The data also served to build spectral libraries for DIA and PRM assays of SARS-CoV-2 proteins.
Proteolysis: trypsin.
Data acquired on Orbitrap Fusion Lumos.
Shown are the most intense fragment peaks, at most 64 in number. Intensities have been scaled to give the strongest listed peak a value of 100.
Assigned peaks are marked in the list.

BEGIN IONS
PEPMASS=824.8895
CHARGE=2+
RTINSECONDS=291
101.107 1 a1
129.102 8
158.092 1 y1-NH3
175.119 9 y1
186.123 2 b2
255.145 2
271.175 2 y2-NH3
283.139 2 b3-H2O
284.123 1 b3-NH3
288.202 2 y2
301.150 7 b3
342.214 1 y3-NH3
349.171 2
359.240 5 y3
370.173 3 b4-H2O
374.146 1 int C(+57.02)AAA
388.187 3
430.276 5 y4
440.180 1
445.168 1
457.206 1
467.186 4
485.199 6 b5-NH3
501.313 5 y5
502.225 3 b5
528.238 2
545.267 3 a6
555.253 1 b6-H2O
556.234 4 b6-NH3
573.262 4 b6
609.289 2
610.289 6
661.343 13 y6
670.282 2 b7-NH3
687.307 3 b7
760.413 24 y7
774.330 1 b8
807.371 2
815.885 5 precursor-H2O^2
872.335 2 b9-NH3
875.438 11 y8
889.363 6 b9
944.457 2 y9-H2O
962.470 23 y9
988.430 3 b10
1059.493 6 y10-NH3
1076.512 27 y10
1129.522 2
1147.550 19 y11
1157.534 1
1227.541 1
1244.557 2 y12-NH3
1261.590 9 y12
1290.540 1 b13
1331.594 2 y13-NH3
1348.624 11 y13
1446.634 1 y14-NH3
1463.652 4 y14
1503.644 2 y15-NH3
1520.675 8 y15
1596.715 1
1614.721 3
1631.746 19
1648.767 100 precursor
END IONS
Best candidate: KGDSNANSDVC(+57.02)AAALR
Est. probability: 99%
Chemical formula: C64H109N23O26S
Share of listed intensity explained: 85%
Bond coverage: 15 of 15
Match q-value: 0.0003